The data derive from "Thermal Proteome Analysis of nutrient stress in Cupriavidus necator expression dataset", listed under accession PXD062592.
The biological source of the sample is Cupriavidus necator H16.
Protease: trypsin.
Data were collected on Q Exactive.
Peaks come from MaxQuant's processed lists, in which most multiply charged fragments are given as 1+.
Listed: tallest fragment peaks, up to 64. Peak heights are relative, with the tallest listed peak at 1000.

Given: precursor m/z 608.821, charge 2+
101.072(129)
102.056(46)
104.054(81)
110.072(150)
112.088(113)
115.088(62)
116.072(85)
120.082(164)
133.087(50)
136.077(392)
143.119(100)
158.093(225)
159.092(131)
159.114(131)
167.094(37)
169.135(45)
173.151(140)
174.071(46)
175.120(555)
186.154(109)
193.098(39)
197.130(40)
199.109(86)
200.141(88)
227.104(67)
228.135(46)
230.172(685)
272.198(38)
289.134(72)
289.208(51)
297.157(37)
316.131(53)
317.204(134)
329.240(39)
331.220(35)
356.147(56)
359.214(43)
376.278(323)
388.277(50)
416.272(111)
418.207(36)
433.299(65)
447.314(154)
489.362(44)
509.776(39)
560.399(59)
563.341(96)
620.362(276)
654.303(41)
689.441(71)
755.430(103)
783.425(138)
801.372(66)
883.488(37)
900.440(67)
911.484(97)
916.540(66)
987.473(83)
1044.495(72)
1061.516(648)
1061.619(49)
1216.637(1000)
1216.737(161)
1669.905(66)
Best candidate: [TMT6plex]-SVFGYQMR
How sure: 99%
Next best: nothing close
PTMs: a TMT 6/10/11-plex tag on the N-terminus
Calculated mass: 1215.6273 Da
Cleavages seen: 7 of 7
From protein: Thymidylate synthase (thyA, Q0K889)
Protein positions: 28-35
Species: Cupriavidus necator
Order not shown by the fragments: none
Annotated peaks:
m/z 175.120: y1
m/z 654.303: y5
m/z 801.372: y6
m/z 900.440: y7
m/z 317.204: b1
m/z 416.272: b2
m/z 563.341: b3
m/z 620.362: b4
m/z 783.425: b5
m/z 911.484: b6
m/z 158.093: y1-NH3
m/z 289.134: y2-NH3
m/z 289.208: a1
m/z 388.277: a2
m/z 755.430: a5
m/z 883.488: a6
m/z 1216.637: precursor
m/z 101.072: Q immonium
m/z 104.054: M immonium
m/z 112.088: R-NH3 immonium
m/z 120.082: F immonium
m/z 136.077: Y immonium
m/z 230.172: cleaved tag